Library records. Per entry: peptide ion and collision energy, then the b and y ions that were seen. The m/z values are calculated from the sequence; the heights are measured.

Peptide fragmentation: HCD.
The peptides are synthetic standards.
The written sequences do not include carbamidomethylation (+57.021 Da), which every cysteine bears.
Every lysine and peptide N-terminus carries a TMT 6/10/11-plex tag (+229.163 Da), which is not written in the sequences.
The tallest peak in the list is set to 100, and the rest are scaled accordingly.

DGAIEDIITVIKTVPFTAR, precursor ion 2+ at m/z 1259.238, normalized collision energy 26
175.119|9.0 [y1]
246.156|3.0 [y2]
345.197|16.0 [b1]
347.204|2.0 [y3]
402.219|3.0 [b2]
473.256|7.0 [b3]
586.340|16.0 [b4]
591.325|36.0 [y5]
690.393|8.0 [y6]
715.382|15.0 [b5]
731.453|2.0 [y11^2]
787.995|3.0 [y12^2]
791.441|13.0 [y7]
830.409|54.0 [b6]
844.537|26.0 [y13^2]
902.051|9.0 [y14^2]
943.493|22.0 [b7]
964.079|5.0 [b14^2]
966.572|2.0 [y15^2]
1023.114|3.0 [y16^2]
1056.578|24.0 [b8]
1087.143|100.0 [y18^2]
1148.699|17.0 [y8]
1157.625|9.0 [b9]
1172.182|4.0 [b18^2]
1261.783|21.0 [y9]
1360.851|7.0 [y10]
1369.778|11.0 [b11]
1461.899|24.0 [y11]
1574.983|12.0 [y12]
1688.067|25.0 [y13]
1727.036|5.0 [b12]
1828.083|5.0 [b13]
1927.152|8.0 [b14]
1932.137|7.0 [y15]

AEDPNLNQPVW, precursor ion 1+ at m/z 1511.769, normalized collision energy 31
301.207|5.0 [b1]
401.218|4.0 [y3]
430.250|6.0 [b2]
545.277|100.0 [b3]
756.373|19.0 [b5]
869.457|20.0 [b6]
967.500|9.0 [y8]
983.500|42.0 [b7]
1111.558|60.0 [b8]
1208.611|6.0 [b9]
1307.679|14.0 [b10]

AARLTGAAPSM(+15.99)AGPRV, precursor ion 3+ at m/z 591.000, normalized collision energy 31
118.086|2.0 [y1]
264.676|54.0 [b3^2]
321.218|14.0 [b4^2]
371.240|10.0 [y3]
371.742|21.0 [b5^2]
372.244|14.0 [b2]
400.253|18.0 [b6^2]
415.713|90.0 [y8^2]
428.262|21.0 [y4]
435.772|30.0 [b7^2]
451.232|25.0 [y9^2]
471.290|100.0 [b8^2]
499.299|25.0 [y5]
519.817|19.0 [b9^2]
563.333|48.0 [b10^2]
636.850|52.0 [b11^2]
646.334|7.0 [y6]
672.369|51.0 [b12^2]
700.880|75.0 [b13^2]
733.366|14.0 [y7]
749.406|7.0 [b14^2]
830.419|62.0 [y8]
901.456|12.0 [y9]
941.573|23.0 [b8]
1029.515|8.0 [y11]

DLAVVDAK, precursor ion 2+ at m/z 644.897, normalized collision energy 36
345.197|53.0 [b1]
376.276|19.0 [y1]
447.313|100.0 [y2]
458.281|33.0 [b2]
529.318|63.0 [b3]
562.340|29.0 [y3]
628.387|53.0 [b4]
661.408|38.0 [y4]
727.455|24.0 [b5]
760.477|23.0 [y5]
831.514|21.0 [y6]
842.482|57.0 [b6]
913.519|8.0 [b7]
944.598|16.0 [y7]

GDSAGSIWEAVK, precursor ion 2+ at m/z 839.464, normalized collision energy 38
287.192|10.0 [b1]
376.276|100.0 [y1]
402.219|67.0 [b2]
475.344|31.0 [y2]
489.251|19.0 [b3]
546.381|43.0 [y3]
560.288|17.0 [b4]
617.309|15.0 [b5]
675.424|20.0 [y4]
704.341|44.0 [b6]
817.425|35.0 [b7]
861.503|23.0 [y5]
974.587|5.0 [y6]
1003.505|14.0 [b8]
1061.619|3.0 [y7]
1118.641|6.0 [y8]
1132.547|22.0 [b9]
1189.678|3.0 [y9]
1203.584|16.0 [b10]
1276.710|6.0 [y10]
1302.653|7.0 [b11]
1391.737|1.0 [y11]

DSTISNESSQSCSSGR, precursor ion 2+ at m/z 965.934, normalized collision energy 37
175.119|38.0 [y1]
319.172|18.0 [y3]
345.197|96.0 [b1]
432.229|34.0 [b2]
533.277|100.0 [b3]
646.361|72.0 [b4]
653.267|40.0 [y6]
733.393|27.0 [b5]
781.326|18.0 [y7]
847.436|20.0 [b6]
868.358|21.0 [y8]
955.390|54.0 [y9]
976.478|49.0 [b7]
1150.542|20.0 [b9]
1198.475|27.0 [y11]
1278.601|20.0 [b10]
1285.507|91.0 [y12]
1398.591|31.0 [y13]
1499.639|26.0 [y14]
1586.671|69.0 [y15]

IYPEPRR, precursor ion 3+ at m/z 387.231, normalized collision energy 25
175.119|21.0 [y1]
214.640|100.0 [y3^2]
327.688|2.0 [y5^2]
343.254|8.0 [b1]
409.219|4.0 [y6^2]
428.273|4.0 [y3]
493.287|3.0 [b6^2]
506.318|21.0 [b2]
654.368|1.0 [y5]
732.413|34.0 [b4]

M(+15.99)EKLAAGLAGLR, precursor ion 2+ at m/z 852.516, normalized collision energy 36
175.119|100.0 [y1]
288.203|4.0 [y2]
345.224|11.0 [y3]
377.206|8.0 [b1]
416.262|14.0 [y4]
506.248|5.0 [b2]
529.346|6.0 [y5]
586.367|20.0 [y6]
588.347|7.0 [b7^2]
599.895|50.0 [y10^2]
644.889|7.0 [b8^2]
657.404|25.0 [y7]
664.417|36.0 [y11^2]
680.407|9.0 [b9^2]
708.918|15.0 [b10^2]
728.441|53.0 [y8]
765.460|11.0 [b11^2]
841.525|38.0 [y9]
863.506|6.0 [b3]
976.590|4.0 [b4]
1047.627|5.0 [b5]
1198.783|30.0 [y10]
1327.826|29.0 [y11]
1416.828|4.0 [b10]
1529.913|13.0 [b11]

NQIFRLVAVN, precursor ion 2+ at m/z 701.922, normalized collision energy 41
133.061|36.0 [y1]
232.129|12.0 [y2]
344.213|47.0 [b1]
444.766|90.0 [b5^2]
472.272|77.0 [b2]
501.308|28.0 [b6^2]
550.843|63.0 [b7^2]
585.356|100.0 [b3]
586.361|86.0 [b8^2]
635.895|24.0 [b9^2]
671.420|6.0 [y6]
732.424|29.0 [b4]
818.488|7.0 [y7]
888.525|3.0 [b5]
931.572|5.0 [y8]
1001.609|2.0 [b6]
1059.631|5.0 [y9]
1100.678|4.0 [b7]
1171.715|8.0 [b8]

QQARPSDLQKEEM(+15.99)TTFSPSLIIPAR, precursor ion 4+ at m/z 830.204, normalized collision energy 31
175.119|18.2 [y1]
343.209|36.4 [y3]
357.216|27.3 [b4^2]
433.777|36.4 [y8^2]
456.293|27.3 [y4]
506.772|81.8 [b7^2]
569.377|27.3 [y5]
580.665|18.2 [b11^3]
623.679|36.4 [b12^3]
682.461|9.1 [y6]
706.374|18.2 [b14^3]
740.056|36.4 [b15^3]
769.493|18.2 [y7]
789.079|36.4 [b16^3]
818.090|81.8 [b17^3]
866.546|100.0 [y8]
879.451|18.2 [b19^3]
917.146|18.2 [b20^3]
953.578|45.5 [y9]
1100.646|36.4 [y10]
1153.635|27.3 [y18^2]
1201.694|18.2 [y11]
1226.631|9.1 [b17^2]